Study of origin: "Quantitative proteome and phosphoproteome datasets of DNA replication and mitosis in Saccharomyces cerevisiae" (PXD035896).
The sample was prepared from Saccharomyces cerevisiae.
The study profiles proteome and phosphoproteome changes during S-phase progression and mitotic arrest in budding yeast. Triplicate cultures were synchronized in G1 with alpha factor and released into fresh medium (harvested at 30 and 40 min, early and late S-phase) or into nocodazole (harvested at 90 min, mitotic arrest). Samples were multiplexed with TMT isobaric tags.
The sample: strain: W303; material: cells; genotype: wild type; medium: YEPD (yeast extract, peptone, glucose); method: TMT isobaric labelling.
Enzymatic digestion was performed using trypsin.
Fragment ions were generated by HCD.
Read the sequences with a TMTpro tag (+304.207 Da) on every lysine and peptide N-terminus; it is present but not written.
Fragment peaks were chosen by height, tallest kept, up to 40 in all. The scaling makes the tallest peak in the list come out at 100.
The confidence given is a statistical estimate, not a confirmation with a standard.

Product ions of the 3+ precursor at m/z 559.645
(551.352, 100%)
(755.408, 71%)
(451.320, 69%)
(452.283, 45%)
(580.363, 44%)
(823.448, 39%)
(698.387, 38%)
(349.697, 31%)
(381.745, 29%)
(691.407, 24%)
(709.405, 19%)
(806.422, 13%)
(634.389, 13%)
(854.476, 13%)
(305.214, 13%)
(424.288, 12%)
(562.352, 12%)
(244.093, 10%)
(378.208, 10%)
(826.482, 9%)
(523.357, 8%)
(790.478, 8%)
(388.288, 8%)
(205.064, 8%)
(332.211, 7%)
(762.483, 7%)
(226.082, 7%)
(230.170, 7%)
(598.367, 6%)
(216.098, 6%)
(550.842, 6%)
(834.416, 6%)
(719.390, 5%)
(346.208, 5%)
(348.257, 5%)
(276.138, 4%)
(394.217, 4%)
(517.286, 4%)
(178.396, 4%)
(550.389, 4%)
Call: FVM[+15.9949]GVNEEK
Confidence: 0.99
Could also be: none found
PTMs: oxidation on M3; Monoisotopic mass: 1675.9100 Da; Intensity explained: 79%; Cleavages seen: 8 of 8; Neutral mass: 1675.913 Da
Peak labels:
(551.352, 100%) b(2)
(755.408, 71%) b(4)
(451.320, 69%) y(1)
(452.283, 45%) b(1)
(580.363, 44%) y(2)
(823.448, 39%) y(4)
(698.387, 38%) b(3)
(349.697, 31%) ?
(381.745, 29%) ?
(691.407, 24%) b(4)-CH4SO
(709.405, 19%) y(3)
(806.422, 13%) y(4)-NH3
(634.389, 13%) b(3)-CH4SO
(854.476, 13%) b(5)
(305.214, 13%) whole tag
(424.288, 12%) a(1)
(562.352, 12%) y(2)-H2O
(244.093, 10%) int. NE
(378.208, 10%) ?
(826.482, 9%) a(5)
(523.357, 8%) a(2)
(790.478, 8%) b(5)-CH4SO
(388.288, 8%) ?
(205.064, 8%) int. M[+15.9949]G
(332.211, 7%) ?
(762.483, 7%) ?
(226.082, 7%) int. NE-H2O
(230.170, 7%) ?
(598.367, 6%) ?
(216.098, 6%) int. NE-CO
(550.842, 6%) ?
(834.416, 6%) ?
(719.390, 5%) ?
(346.208, 5%) ?
(348.257, 5%) ?
(276.138, 4%) ?
(394.217, 4%) ?
(517.286, 4%) ?
(178.396, 4%) ?
(550.389, 4%) ?